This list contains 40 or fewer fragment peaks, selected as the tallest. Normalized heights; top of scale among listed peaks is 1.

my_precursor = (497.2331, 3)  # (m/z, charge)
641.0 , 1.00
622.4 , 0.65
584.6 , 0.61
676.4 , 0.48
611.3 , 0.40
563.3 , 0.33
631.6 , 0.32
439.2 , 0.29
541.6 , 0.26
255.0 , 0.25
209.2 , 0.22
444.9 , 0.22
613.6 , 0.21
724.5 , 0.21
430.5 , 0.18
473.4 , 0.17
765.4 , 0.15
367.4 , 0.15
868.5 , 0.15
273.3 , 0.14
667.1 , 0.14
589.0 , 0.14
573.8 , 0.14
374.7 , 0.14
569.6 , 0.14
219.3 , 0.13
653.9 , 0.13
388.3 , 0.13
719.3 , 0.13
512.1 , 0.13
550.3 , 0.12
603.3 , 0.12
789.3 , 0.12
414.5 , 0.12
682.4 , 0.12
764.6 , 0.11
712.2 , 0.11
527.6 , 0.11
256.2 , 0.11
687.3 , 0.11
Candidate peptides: {"DMPASEDLQDLQK": "90%"}
Error: +0.6 ppm | Share of listed intensity explained: 16% | Backbone bonds with an ion: 4 of 12 | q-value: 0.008 | Precursor neutral mass: 1488.677 Da | Residues the ladder does not order: D1-M2, A4-L8, Q9-D10, L11-K13
Assigned peaks: 388.3 (y3+), 430.5 (y7++ or b8++), 573.8 (y10++), 622.4 (y11++), 631.6 (y5+)

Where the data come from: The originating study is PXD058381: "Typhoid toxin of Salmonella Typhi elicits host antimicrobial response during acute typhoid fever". The sample was prepared from Homo sapiens. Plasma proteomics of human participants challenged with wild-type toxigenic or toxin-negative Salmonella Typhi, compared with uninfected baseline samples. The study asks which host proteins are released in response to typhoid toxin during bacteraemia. Experimental condition: material: blood plasma, immunodepleted of 14 abundant proteins. The digestion used trypsin. Recorded with CID fragmentation (instrument: LTQ Orbitrap Elite). Fragment m/z values are accurate only to about 0.5.